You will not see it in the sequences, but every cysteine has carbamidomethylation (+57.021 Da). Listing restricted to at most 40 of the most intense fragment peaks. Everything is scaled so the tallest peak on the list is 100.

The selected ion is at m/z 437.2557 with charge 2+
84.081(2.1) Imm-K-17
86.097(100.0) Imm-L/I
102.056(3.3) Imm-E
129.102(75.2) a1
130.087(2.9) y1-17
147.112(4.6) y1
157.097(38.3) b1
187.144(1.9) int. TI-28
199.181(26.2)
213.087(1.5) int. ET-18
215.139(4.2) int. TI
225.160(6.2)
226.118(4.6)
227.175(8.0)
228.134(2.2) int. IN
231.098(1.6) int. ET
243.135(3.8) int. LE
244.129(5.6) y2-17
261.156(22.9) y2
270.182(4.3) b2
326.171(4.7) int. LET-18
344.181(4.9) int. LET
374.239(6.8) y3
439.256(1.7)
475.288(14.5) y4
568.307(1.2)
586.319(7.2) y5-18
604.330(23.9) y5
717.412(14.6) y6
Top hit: (carb)-LLETINK
Probability: 85%
Modified residues: carbamylation on the N-terminus; Molecular formula: C38H68N10O13; Monoisotopic mass: 872.4967 Da; Mass error: +0.1 ppm; Explained intensity: 88%; Order not shown by the fragments: none

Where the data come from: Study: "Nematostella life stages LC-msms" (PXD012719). The sample was prepared from Nematostella vectensis. Digested with trypsin. Instrument: Q Exactive. Fragments with a clear isotope pattern were recalculated as singly charged ions.